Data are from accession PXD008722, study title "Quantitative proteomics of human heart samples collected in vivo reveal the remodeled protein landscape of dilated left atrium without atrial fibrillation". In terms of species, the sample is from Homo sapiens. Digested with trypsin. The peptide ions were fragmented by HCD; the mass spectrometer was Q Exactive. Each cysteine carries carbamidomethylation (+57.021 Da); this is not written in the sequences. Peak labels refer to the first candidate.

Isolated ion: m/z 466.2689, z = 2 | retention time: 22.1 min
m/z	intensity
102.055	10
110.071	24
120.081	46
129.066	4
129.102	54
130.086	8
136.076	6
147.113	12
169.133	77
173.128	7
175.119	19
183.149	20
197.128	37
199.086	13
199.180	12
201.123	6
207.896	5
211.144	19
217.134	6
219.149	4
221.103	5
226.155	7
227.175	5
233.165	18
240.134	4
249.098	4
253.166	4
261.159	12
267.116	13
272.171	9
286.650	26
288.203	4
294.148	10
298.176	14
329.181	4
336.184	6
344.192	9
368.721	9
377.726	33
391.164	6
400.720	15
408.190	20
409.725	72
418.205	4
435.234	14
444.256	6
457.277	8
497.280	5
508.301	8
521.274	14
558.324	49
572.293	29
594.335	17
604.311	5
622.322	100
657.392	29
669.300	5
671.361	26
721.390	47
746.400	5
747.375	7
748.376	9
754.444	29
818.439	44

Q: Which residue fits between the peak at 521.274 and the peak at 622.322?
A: The step is 101.048; threonine (T) has residue mass 101.048 and matches it.

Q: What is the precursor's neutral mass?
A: The expression (m/z − 1.00728) × 2 evaluates to 930.523 Da.

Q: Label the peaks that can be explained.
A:
y5	622.32
y7 2+	409.73
y1-H2O	129.10
y5-CH4SO	558.32
y6	721.39
y7	818.44
y7-CH4SO 2+	377.73
y6-CH4SO	657.39
y7-CH4SO	754.44
y3	408.19
a2	183.15
b2	211.14
y7-H2O 2+	400.72
y4	521.27
internal-PVT	298.18
y1	147.11
y2	294.15
y3-CH4SO	344.19
y4-CH4SO	457.28
y1-NH3	130.09
y3-NH3	391.16
y5-H2O	604.31
internal-TLN	329.18

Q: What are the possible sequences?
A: IPVTLNM[Oxidation]K
Estimated confidence: secure, 99%
Also possible: none

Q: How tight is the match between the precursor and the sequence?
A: The mass error is +2.6 ppm, as the calculated m/z is 466.2677.

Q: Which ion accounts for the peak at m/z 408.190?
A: m/z: 408.190 | Ion: y3 | Description: the last 3 residues (NMK), charge 1+

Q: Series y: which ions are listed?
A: y1, y2, y3, y4, y5, y6 and y7.

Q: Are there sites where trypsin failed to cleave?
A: Count: 0.